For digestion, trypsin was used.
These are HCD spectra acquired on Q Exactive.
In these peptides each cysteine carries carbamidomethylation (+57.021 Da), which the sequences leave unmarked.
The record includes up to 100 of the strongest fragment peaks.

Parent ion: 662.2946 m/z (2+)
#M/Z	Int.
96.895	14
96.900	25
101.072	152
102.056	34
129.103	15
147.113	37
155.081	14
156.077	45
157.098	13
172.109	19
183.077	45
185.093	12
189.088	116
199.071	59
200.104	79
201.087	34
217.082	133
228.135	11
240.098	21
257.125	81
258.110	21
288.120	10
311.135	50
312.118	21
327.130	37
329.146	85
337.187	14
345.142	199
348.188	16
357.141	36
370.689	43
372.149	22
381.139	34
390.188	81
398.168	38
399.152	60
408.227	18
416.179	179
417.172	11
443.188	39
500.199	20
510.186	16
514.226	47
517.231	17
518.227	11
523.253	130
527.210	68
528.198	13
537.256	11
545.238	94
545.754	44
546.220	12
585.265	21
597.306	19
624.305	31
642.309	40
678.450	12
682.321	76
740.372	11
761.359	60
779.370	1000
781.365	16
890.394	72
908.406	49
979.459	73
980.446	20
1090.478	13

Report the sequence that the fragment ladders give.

Precursor m/z 662.2946 at 2+ works out to 1322.575 Da neutral mass.

y series | from C-terminus | start H2O + H+ (19.018):
y1 156.077: +137.059 = H
y2 257.125: +101.048 = T
y3 372.149: +115.024 = D
y4 443.188: +71.039 = A
y5 514.226: +71.038 = A
y6 585.265: +71.039 = A
y7 682.321: +97.056 = P
y8 779.370: +97.049 = P
y9 908.406: +129.036 = E
y10 979.459: +71.053 = A
Step from the last y ion to MH+: 344.12 = an unread stretch

Beginning at a proton (1.007), read the b ions from the N-terminus:
b2 217.082: +216.075 = a gap that fits D + T, or E + S (order open)
b3 345.142: +128.060 = Q
b4 416.179: +71.037 = A

Result: [gap 216.075]QAEPPAAADTH, incomplete where a mass is shown.

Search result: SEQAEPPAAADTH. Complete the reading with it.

SE weighs 216.075, for the gap of 216.075.
Calculated mass 1322.574 Da; observed 1322.575 Da.

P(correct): 99%
Peak identities: Imm-Q (101.072), Imm-E (102.056), y1 (156.077), int(QA-28) (172.109), int(AE-18) (183.077), a2 (189.088), b2-18 (199.071), int(QA) (200.104), int(AE) (201.087), b2 (217.082), int(EQ-18) (240.098), y2 (257.125), int(EQ) (258.110), int(ADT) (288.120), int(EQA-18) (311.135), b3-18 (327.130), int(EQA) (329.146), int(PPAA) (337.187), b3 (345.142), y3 (372.149), y8^2 (390.188), b4-18 (398.168), b4-17 (399.152), int(PPAAA) (408.227), b4 (416.179), y4 (443.188), y5 (514.226), int(PPAAAD) (523.253), b5-18 (527.210), b5-17 (528.198), y6 (585.265), y7 (682.321), y8-18 (761.359), y8 (779.370), y9-18 (890.394), y9 (908.406), y10 (979.459), y11-17 (1090.478)